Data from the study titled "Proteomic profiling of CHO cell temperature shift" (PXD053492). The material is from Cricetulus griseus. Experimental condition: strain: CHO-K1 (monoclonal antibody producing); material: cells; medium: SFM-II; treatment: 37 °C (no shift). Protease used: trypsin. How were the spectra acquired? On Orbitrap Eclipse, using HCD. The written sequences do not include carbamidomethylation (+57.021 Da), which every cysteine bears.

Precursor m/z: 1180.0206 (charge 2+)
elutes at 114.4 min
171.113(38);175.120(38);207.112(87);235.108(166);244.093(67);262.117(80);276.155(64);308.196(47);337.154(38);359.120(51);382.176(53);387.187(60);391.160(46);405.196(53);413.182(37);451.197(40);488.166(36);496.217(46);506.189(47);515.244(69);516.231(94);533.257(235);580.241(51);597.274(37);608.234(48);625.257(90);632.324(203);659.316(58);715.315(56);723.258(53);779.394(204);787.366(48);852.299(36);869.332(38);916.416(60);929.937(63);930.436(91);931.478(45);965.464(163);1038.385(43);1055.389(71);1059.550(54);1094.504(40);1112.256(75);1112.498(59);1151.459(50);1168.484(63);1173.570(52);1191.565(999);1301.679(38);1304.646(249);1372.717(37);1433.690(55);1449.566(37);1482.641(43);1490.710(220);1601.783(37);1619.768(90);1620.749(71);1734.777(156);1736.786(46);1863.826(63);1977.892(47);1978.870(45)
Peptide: YAFNEDEGELPEWFVQEEK
Confidence in the match: secure
Modifications: none
Precursor error: -2.6 ppm
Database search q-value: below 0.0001
Species: Cricetulus griseus
Measured neutral mass: 2358.027 Da
Annotated peaks: {"207.112": "a_2", "235.108": "b_2", "244.093": "int. NE", "262.117": "int. FN", "276.155": "y_2", "359.120": "int. NED", "382.176": "b_3", "387.187": "y_3-H2O", "391.160": "int. FNE", "405.196": "y_3", "413.182": "int. PEW", "496.217": "b_4", "506.189": "int. FNED", "515.244": "y_4-H2O", "516.231": "y_4-NH3", "533.257": "y_4", "608.234": "b_5-NH3", "625.257": "b_5", "632.324": "y_5", "659.316": "int. PEWFV", "723.258": "b_6-NH3", "779.394": "y_6", "852.299": "b_7-NH3", "869.332": "b_7", "965.464": "y_7", "1055.389": "b_9", "1094.504": "y_8", "1151.459": "b_10-NH3", "1168.484": "b_10", "1173.570": "y_9-H2O", "1191.565": "y_9", "1304.646": "y_10", "1433.690": "y_11", "1490.710": "y_12", "1619.768": "y_13", "1734.777": "y_14", "1863.826": "y_15", "1977.892": "y_16"}